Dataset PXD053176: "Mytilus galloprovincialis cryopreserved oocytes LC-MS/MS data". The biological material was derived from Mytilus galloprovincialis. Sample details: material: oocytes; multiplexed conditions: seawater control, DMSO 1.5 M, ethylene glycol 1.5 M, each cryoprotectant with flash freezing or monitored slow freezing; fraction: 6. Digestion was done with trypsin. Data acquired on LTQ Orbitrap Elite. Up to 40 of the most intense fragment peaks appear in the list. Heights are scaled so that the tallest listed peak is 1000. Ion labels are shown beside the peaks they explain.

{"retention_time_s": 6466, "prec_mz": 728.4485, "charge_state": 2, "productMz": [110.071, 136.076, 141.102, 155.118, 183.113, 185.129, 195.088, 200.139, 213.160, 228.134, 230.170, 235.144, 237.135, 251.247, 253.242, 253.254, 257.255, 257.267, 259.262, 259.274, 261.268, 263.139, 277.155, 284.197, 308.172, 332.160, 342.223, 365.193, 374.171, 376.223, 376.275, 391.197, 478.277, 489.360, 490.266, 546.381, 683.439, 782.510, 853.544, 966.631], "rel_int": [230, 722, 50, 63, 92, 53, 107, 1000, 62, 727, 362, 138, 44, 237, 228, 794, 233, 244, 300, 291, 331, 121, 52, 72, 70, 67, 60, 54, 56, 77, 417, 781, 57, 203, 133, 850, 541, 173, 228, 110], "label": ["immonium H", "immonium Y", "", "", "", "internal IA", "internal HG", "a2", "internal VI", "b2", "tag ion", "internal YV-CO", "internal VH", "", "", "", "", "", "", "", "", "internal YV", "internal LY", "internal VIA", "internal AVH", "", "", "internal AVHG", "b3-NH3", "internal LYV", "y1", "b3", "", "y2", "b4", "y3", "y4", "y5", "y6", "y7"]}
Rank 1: NLYVIAVHGIK(+229.16) (0.99)
PTMs: a TMT 6/10/11-plex tag on K11
Precursor error: +0.8 ppm
Share of listed intensity explained: 71%
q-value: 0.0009
Taxon: Mytilus galloprovincialis
Measured neutral mass: 1454.882 Da
Stretches of unproven order: N1-L2